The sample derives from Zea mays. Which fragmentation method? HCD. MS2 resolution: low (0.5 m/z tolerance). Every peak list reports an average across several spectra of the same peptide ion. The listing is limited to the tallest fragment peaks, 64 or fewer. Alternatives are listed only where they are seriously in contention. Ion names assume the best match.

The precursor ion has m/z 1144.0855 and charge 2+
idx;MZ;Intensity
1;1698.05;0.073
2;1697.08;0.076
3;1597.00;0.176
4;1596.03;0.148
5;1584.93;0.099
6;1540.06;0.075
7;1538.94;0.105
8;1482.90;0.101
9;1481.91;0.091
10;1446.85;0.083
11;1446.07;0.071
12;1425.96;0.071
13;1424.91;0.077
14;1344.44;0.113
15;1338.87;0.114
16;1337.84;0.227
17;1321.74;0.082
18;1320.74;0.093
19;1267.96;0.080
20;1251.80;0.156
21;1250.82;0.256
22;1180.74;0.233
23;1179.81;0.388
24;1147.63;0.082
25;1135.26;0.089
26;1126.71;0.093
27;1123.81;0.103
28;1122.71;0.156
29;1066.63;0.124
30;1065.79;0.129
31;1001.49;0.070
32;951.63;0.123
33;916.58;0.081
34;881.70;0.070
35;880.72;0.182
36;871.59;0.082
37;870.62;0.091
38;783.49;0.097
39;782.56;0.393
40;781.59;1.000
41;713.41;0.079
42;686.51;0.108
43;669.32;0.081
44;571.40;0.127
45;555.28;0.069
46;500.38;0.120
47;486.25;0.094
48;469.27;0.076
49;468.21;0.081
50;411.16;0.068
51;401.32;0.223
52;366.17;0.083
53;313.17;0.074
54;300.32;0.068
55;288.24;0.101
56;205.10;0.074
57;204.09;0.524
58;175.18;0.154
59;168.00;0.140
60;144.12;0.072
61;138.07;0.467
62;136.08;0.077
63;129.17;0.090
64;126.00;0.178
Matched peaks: {"175.18": "y(1)", "288.24": "y(2)", "401.32": "y(3)", "500.38": "y(4)", "571.40": "y(5)", "781.59": "y(7)", "880.72": "y(8)", "951.63": "y(9)", "1065.79": "y(11)", "1122.71": "y(12)", "1179.81": "y(13)", "1250.82": "y(14)", "1337.84": "y(15)", "1424.91": "y(16)", "713.41": "y(16)^2", "1481.91": "y(17)", "1538.94": "y(18)", "1596.03": "y(19)", "1697.08": "y(20)", "1320.74": "y(15)-17", "486.25": "b(7)-18", "204.09": "a(3)", "1135.26": "p-18^2", "782.56": "y(7) M+1", "881.70": "y(8) M+1", "1123.81": "y(12) M+1", "1180.74": "y(13) M+1", "1251.80": "y(14) M+1", "1321.74": "y(15)-17 M+1", "1338.87": "y(15) M+1", "1425.96": "y(16) M+1", "1482.90": "y(17) M+1", "1540.06": "y(18) M+1", "1597.00": "y(19) M+1", "1698.05": "y(20) M+1"}
Possible identities:
1. SGSTGGGSTGGGSSAGGGGAVPLAVLLR (prob. 99%)
PTMs: none
Formula: C93H159N31O36
Share of listed intensity explained: 68%
Order not shown by the fragments: S1-S8, P22-L23